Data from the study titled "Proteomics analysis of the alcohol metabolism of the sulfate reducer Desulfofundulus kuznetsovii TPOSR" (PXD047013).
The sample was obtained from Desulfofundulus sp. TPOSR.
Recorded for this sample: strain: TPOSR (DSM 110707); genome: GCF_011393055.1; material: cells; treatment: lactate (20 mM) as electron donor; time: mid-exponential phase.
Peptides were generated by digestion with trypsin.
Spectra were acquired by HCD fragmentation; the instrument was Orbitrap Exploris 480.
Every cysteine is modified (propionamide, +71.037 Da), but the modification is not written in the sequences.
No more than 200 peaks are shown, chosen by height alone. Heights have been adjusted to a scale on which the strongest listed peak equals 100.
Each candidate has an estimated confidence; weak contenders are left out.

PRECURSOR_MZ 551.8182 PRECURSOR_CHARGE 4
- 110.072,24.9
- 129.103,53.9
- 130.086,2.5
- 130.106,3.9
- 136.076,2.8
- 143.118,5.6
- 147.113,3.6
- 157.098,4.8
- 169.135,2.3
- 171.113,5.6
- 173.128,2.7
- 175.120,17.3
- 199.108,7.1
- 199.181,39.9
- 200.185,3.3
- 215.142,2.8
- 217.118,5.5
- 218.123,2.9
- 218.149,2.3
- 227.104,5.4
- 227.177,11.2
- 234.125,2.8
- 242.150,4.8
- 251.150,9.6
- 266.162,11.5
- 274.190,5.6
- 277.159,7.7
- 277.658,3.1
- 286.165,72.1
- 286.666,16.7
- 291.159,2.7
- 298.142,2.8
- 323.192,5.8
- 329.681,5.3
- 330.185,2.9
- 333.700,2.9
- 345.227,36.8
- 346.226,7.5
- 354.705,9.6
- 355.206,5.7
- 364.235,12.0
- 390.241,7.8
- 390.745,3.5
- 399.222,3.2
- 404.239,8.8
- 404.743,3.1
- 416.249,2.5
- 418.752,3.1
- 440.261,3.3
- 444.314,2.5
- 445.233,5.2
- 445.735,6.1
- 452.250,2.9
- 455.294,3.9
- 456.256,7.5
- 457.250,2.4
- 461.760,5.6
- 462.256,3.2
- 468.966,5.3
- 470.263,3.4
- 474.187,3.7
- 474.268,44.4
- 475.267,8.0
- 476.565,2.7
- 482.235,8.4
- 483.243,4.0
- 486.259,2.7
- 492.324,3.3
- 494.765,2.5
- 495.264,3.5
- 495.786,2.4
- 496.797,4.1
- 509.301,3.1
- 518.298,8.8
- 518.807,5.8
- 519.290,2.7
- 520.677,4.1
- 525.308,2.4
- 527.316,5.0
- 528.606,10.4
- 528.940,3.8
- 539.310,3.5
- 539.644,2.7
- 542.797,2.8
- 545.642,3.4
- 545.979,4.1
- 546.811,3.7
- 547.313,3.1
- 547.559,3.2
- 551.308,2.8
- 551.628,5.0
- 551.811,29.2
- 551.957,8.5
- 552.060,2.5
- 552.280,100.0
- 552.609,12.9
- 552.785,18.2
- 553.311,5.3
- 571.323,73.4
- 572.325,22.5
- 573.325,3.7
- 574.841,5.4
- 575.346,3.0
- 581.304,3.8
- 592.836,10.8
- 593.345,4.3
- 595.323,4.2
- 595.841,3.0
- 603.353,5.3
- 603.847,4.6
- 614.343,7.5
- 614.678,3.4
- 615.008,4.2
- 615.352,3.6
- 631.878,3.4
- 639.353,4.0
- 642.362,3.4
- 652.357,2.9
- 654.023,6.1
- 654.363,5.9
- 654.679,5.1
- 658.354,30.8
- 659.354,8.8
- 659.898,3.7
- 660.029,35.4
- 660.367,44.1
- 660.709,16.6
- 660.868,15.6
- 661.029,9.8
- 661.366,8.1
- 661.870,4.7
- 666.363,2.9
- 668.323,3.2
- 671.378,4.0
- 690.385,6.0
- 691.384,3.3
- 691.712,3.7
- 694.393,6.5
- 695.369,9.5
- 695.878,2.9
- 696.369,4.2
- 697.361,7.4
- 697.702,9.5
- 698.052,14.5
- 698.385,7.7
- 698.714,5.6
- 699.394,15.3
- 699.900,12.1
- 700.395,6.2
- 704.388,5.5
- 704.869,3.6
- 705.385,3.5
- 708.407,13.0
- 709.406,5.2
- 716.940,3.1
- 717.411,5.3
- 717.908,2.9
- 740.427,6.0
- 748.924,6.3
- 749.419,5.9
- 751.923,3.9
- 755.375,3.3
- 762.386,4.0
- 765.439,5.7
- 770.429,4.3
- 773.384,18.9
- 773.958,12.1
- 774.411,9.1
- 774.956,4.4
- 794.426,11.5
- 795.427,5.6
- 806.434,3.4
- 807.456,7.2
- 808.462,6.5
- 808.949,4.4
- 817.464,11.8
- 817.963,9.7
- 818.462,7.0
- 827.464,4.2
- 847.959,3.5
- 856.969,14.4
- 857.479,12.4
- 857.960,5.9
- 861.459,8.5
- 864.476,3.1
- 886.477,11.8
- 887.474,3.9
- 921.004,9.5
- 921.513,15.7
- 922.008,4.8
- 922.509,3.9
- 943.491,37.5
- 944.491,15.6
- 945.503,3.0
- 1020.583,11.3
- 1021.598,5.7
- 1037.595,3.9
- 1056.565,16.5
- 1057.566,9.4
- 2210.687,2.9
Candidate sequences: {"ILHKTDVGGVKIGLDSPEAVR": 0.99}
Chemical formula: C97H166N28O30
Mass error: +5.1 ppm
Backbone bonds with an ion: 18 of 20
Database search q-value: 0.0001
From protein: Acetyltransferase (SAMN02745219_01243, A0A1M6ELP2)
Position in protein: 506-526
Neutral mass: 2203.244 Da
Residues the ladder does not order: none
Peak identities: y5 at 571.323; y5^2+ at 286.165; internal VG-CO at 129.103; y4 at 474.268; y19^3+ M+1 at 660.367; a2 at 199.181; y9 at 943.491; y3 at 345.227; y19^3+ at 660.029; y6 at 658.354; imm H at 110.072; y5 M+1 at 572.325; y7 at 773.384; y1 at 175.120; y5^2+ M+1 at 286.666; y10 at 1056.565; b9 at 921.513; y9 M+1 at 944.491; y14^2+ at 699.394; y17^2+ at 856.969; b6 at 708.407; y17^2+ M+1 at 857.479; b15^2+ at 773.958; y14^2+ M+1 at 699.900; b3 at 364.235; b16^2+ at 817.464; y8 at 886.477; internal HK at 266.162; b10 at 1020.583; b2 at 227.177; y11^2+ at 592.836; b16^2+ M+1 at 817.963; b6^2+ at 354.705; internal LH at 251.150; y18^2+ at 921.004; y10 M+1 at 1057.566; y6 M+1 at 659.354; b7^2+ at 404.239; internal HKTD at 482.235; y4 M+1 at 475.267; y5-H2O^2+ at 277.159; y4-H2O at 456.256; y3 M+1 at 346.226; y18^3+ at 614.343; b7 at 807.456; internal PE-CO at 199.108; b16^2+ M+2 at 818.462; b7 M+1 at 808.462; y15^2+ at 748.924; b6-H2O at 690.385; y15-NH3^2+ at 740.427; y15^2+ M+1 at 749.419; b15-NH3^2+ at 765.439; b6^2+ M+1 at 355.206; internal IG-CO at 143.118; internal IG at 171.113; y2 at 274.190; internal PE at 227.104; b11^2+ at 574.841; y6^2+ at 329.681; b6 M+1 at 709.406; internal VG at 157.098; b16-NH3^2+ at 808.949; y18^3+ M+2 at 615.008; internal HKTD M+1 at 483.243; b9 M+1 at 922.509; internal VG-CO M+1 at 130.106; y8 M+1 at 887.474; b13^2+ at 659.898; y5 M+2 at 573.325; y17-H2O^2+ at 847.959; y12^2+ at 642.362; y18^3+ M+1 at 614.678; y16^2+ at 806.434; a2 M+1 at 200.185; b13^3+ at 440.261; b4 at 492.324; y7-H2O at 755.375; b6-H2O M+1 at 691.384; internal IGLD at 399.222; p-NH3^4+ at 547.559; b7^2+ M+1 at 404.743; y5-H2O^2+ M+1 at 277.658; b11^2+ M+1 at 575.346; y6^2+ M+1 at 330.185; b9-H2O^2+ at 452.250; internal PEA at 298.142; y4-NH3 at 457.250